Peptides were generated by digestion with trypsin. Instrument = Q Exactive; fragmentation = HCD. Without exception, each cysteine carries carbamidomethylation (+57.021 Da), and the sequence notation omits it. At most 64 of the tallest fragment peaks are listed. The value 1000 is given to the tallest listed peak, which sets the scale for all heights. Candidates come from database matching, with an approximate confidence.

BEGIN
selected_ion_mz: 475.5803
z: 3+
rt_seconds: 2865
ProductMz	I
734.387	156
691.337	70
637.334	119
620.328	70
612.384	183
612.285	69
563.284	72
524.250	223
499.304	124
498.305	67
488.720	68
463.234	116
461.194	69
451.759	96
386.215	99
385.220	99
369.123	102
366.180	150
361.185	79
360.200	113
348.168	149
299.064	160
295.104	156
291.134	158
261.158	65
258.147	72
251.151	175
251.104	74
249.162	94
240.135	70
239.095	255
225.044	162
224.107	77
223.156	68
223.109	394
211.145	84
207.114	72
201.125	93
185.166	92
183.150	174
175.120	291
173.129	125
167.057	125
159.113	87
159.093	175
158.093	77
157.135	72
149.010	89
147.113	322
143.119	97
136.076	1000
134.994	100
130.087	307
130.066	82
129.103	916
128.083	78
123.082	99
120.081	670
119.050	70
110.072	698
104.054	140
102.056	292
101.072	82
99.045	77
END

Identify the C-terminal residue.
R, arginine.

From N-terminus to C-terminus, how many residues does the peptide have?
Its length is 12 residues.

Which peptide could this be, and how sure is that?
HLDPVEPLYGER (almost certain)

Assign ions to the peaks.
175.120 y1 | 361.185 y3 | 524.250 y4 | 637.334 y5 | 734.387 y6 | 251.151 b2 | 366.180 b3 | 463.234 b4 | 158.093 y1-NH3 | 348.168 b3-H2O | 223.156 a2 | 102.056 imm(E) | 110.072 imm(H) | 136.076 imm(Y)

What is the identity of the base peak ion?
Ion: imm(Y). m/z: 136.076. Corresponds to the immonium ion of tyrosine.